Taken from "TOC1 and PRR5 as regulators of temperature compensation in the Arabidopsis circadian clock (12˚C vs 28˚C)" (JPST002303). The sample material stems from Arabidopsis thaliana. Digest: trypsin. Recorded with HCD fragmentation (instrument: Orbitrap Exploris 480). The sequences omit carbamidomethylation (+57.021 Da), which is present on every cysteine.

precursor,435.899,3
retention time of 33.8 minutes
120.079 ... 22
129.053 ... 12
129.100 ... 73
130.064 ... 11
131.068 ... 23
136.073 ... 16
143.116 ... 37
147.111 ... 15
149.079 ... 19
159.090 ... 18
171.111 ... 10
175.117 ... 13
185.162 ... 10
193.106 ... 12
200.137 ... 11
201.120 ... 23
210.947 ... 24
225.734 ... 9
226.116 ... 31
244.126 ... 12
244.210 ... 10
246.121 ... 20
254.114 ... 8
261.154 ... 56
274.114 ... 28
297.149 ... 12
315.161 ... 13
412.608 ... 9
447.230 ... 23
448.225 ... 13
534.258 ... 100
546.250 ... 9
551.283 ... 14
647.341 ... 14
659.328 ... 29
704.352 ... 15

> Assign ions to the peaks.
| m/z | ion |
|---|---|
| 129.10 | y1-H2O |
| 143.12 | int GL-CO |
| 147.11 | y1 |
| 149.08 | b3-H2O 2+ |
| 159.09 | immonium W |
| 171.11 | int GL |
| 200.14 | b2 |
| 201.12 | int IS |
| 244.13 | y2-NH3 |
| 246.12 | int SW-CO |
| 261.15 | y2 |
| 274.11 | int SW |
| 297.15 | b3-H2O |
| 315.16 | b3 |
| 447.23 | y3 |
| 534.26 | y4 |
| 647.34 | y5 |
| 659.33 | b7 |

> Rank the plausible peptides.
AKDISSGLSWNK [0.99]

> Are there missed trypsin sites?
1 altogether: after K2.

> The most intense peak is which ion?
mz=534.258; ion=y4; description=the last 4 residues (SWNK), charge 1+

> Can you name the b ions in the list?
b2, b3 and b7.